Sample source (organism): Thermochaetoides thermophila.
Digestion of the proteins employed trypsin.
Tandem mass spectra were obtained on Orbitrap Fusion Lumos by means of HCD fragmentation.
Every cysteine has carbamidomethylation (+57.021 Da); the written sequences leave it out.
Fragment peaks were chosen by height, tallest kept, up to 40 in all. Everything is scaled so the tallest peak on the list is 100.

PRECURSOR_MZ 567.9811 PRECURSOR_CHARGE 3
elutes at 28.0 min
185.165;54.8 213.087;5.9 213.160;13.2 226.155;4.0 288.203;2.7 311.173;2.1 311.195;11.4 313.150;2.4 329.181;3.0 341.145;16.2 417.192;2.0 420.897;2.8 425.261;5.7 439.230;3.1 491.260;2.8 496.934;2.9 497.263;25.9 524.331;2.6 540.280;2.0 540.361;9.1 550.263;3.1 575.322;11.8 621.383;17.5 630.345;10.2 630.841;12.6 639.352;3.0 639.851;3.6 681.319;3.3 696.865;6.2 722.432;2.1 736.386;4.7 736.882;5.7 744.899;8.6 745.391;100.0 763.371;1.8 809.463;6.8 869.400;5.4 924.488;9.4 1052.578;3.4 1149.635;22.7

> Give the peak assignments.
y2+ +LR at 288.203; y3+ +H at 425.261; y4+ +V at 524.331; y5+ +P at 621.383; y5++ at 311.195; y6+ +T at 722.432; y7+ +S at 809.463; y8+ +N(deam) at 924.488; y9+ +K at 1052.578; y10+ +P at 1149.635; y10++ at 575.322; y12++ +DQ at 696.865; y13++ +P at 745.391; y13+++ at 497.263; b2+ +VI at 213.160; y11-NH3++ at 630.841; y13-H2O++ at 736.386; y13-NH3++ at 736.882; a2+ at 185.165; internal PD at 213.087; internal PK at 226.155; internal PDQ at 341.145; internal PDQPKN(deam) at 681.319

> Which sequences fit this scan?
VIPDQPKN(deam)STPVHLR - near certain